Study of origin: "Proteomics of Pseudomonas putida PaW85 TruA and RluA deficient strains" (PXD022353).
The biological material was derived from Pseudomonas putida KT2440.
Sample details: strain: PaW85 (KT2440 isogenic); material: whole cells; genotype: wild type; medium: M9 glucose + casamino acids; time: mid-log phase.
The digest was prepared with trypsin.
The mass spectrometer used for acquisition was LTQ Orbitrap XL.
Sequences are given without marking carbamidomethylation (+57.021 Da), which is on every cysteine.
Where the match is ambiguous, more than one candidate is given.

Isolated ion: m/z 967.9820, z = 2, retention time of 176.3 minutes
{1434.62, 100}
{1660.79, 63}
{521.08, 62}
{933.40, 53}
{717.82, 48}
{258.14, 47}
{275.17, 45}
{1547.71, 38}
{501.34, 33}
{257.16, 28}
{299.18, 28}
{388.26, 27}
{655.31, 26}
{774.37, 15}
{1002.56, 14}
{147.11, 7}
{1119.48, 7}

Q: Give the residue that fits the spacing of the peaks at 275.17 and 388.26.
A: The separation is 113.09, consistent with leucine or isoleucine (L/I) at residue mass 113.08.

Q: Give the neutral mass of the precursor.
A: Result 1933.949 Da; calc: (m/z − 1.00728) × 2.

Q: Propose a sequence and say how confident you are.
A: AARPGSDYDWSLDLLQK - 99%

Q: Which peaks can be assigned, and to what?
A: y1 (147.11); y2 (275.17); y3 (388.26); y4 (501.34); y8 (1002.56); b3 (299.18); b7 (655.31); b9 (933.40); b10 (1119.48); b13 (1434.62); b13^2+ (717.82); b14 (1547.71); b15 (1660.79); y2-H2O (257.16); y2-NH3 (258.14)

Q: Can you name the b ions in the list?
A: b3, b7, b9, b10, b13, b14 and b15.

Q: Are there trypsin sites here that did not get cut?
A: No missed sites.

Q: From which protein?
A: Lipoyl synthase (lipA, Q88DM5), residues 220 to 236.

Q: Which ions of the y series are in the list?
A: y1, y2, y3, y4 and y8.